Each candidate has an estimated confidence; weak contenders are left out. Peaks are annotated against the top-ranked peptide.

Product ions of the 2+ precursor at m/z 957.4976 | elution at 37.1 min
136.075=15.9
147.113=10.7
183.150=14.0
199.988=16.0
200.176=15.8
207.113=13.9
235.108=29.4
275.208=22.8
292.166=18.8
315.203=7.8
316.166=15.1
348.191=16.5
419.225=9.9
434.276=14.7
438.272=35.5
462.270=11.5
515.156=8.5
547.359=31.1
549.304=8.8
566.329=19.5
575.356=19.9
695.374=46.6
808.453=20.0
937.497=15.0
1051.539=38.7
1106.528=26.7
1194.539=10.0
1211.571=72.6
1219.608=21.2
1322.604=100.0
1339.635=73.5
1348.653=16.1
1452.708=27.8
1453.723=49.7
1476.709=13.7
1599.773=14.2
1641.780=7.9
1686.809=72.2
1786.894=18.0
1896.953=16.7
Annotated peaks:
  147.113 y1 +K
  275.208 y2 +K
  438.272 y3 +Y
  566.329 y4 +Q
  695.374 y5 +E
  808.453 y6 +I
  937.497 y7 +E
  1051.539 y8 +N
  1211.571 y9 +C[Carbamidomethyl]
  1339.635 y10 +Q
  1452.708 y11 +I
  1599.773 y12 +F
  1686.809 y13 +S
  315.203 b3 +KVS
  462.270 b4 +F
  575.356 b5 +I
  1106.528 b9
  1219.608 b10 +I
  1348.653 b11 +E
  1476.709 b12 +Q
  549.304 y4-NH3
  1194.539 y9-NH3
  1322.604 y10-NH3
  200.176 a2
  434.276 a4
  547.359 a5
  207.113 int SF-CO
  235.108 int SF
  292.166 int YK
  348.191 int SFI
  136.075 imm. Y
Proposed sequence: KVSFIQC[Carbamidomethyl]NEIEQYKK (confidence 99%)
Mods: carbamidomethylation on C7 | Precursor error: +4.7 ppm | Share of listed intensity explained: 85% | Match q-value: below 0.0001 | From protein: Pyridine nucleotide-disulfide oxidoreductase (FUT82_17000, A0A0B7GSM5) | Observed mass: 1912.981 Da | Order not fixed by the main ion series: K1-V2

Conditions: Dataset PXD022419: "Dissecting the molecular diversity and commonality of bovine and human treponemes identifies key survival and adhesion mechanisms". Experimental condition: organism: Treponema phagedenis; material: cell pellet. Protein cleavage by trypsin. Spectra from Q Exactive.